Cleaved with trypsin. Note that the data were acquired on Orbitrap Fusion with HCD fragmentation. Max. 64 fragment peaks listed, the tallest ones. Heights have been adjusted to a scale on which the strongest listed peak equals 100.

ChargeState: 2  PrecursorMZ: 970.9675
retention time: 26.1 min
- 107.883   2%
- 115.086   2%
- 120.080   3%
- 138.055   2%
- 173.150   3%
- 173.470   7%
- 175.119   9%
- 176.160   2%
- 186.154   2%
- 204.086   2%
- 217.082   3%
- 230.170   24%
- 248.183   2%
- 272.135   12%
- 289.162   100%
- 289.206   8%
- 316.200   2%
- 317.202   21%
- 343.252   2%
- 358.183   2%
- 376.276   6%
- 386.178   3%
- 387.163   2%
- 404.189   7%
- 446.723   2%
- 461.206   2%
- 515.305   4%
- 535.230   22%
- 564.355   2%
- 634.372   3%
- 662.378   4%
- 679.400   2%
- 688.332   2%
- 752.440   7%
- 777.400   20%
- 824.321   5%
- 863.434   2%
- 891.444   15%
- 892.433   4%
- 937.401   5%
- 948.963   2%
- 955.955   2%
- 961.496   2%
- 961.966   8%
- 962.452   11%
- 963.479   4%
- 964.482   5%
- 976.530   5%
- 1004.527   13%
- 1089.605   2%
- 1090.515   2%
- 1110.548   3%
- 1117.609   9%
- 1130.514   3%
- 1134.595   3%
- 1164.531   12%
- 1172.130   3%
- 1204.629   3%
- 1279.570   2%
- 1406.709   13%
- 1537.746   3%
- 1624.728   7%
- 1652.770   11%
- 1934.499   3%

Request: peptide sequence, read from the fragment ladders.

Taking the precursor at m/z 970.9675 with its charge of 2+, we get a neutral mass of 1939.920 Da.

y-ion ladder, read starting at the C-terminus, from H2O plus a proton (19.018):
y1 175.119: +156.101 = R
y2 289.162: +114.043 = N
y3 404.189: +115.027 = maybe D
y4 535.230: +131.041 = M
y? 824.321: +289.091 = a mass that would fit C(+57.02) + E
y? 937.401: +113.080 = L/I
y? 1164.531: +227.130 = a mass that would fit A + R, or L/I + N, or Q + V
y? 1279.570: +115.039 = D
y? 1624.728: +345.158 = a gap of unknown composition
Intact peptide (MH+) less the final y ion: 316.20 = S with the terminal +229.16

Reading the b ions from the N-terminus, with a proton (1.007) as the start:
b1 317.202: +316.195 = S with the terminal +229.16
b3 515.305: +198.103 = a mass that would fit P + T
b4 662.378: +147.073 = F
b5 777.400: +115.022 = D
b6 891.444: +114.044 = N
b7 1004.527: +113.083 = L/I
b8 1117.609: +113.082 = L/I
b? 1406.709: +289.100 = a gap of unknown composition
b? 1537.746: +131.037 = M
b? 1652.770: +115.024 = maybe D
What is left from the last b ion to MH+ less water: 270.15 = a mass that would fit N + R

What the steps support is (tmt)-S<198.103>FDNLL<289.100>M<115.024>NR; they leave the rest open. I and L are not distinguished.

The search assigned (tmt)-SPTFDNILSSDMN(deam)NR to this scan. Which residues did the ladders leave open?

198.103: PT, 198.100 by calculation
289.100: SSD, 289.091 by calculation
115.024: N(deam), 115.027 by calculation
Its calculated mass is 1939.915 Da, and the precursor gives 1939.920.

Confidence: very strong
Identified fragments:
* 289.162 = y2
* 230.170 = cleaved tag
* 535.230 = y4
* 317.202 = b1
* 777.400 = b5
* 891.444 = b6
* 1004.527 = b7
* 1406.709 = b11
* 272.135 = y2-NH3
* 1164.531 = y10
* 962.452 = precursor-NH3²⁺
* 1652.770 = b13
* 175.119 = y1
* 1117.609 = b8
* 961.966 = precursor-H2O²⁺
* 289.206 = a1
* 1624.728 = y14
* 404.189 = y3
* 937.401 = y8
* 824.321 = y7
* 976.530 = a7
* 662.378 = b4
* 515.305 = b3
* 386.178 = y3-H2O
* 120.080 = immonium F
* 1537.746 = b12
* 688.332 = PTFDNI internal
* 387.163 = y3-NH3
* 461.206 = PTFD internal
* 1279.570 = y11